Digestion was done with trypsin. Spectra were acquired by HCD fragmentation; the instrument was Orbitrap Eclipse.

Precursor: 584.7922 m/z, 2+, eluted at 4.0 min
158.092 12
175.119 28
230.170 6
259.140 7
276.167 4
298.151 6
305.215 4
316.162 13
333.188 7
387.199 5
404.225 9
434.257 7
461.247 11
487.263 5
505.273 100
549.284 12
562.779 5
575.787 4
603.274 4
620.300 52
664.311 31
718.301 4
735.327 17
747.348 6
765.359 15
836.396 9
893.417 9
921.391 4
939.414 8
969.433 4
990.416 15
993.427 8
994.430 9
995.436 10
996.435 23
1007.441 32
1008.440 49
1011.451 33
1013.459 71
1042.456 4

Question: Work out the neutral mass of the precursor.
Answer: That works out to 1167.570 Da: (m/z − 1.00728) × 2.

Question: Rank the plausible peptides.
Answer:
#1 [TMTpro]-EDDTAGTR, 99%

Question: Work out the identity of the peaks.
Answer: {"y(1)-NH3": 158.092, "y(1)": 175.119, "y(2)-NH3": 259.140, "y(2)": 276.167, "tag ion": 305.215, "y(3)-NH3": 316.162, "y(3)": 333.188, "y(4)-NH3": 387.199, "y(4)": 404.225, "b(1)": 434.257, "y(5)-H2O": 487.263, "y(5)": 505.273, "b(2)": 549.284, "precursor-H2O^2": 575.787, "y(6)-NH3": 603.274, "y(6)": 620.300, "b(3)": 664.311, "y(7)-NH3": 718.301, "y(7)": 735.327, "b(4)-H2O": 747.348, "b(4)": 765.359, "b(5)": 836.396, "b(6)": 893.417}

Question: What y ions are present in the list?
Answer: y1, y2, y3, y4, y5, y6 and y7.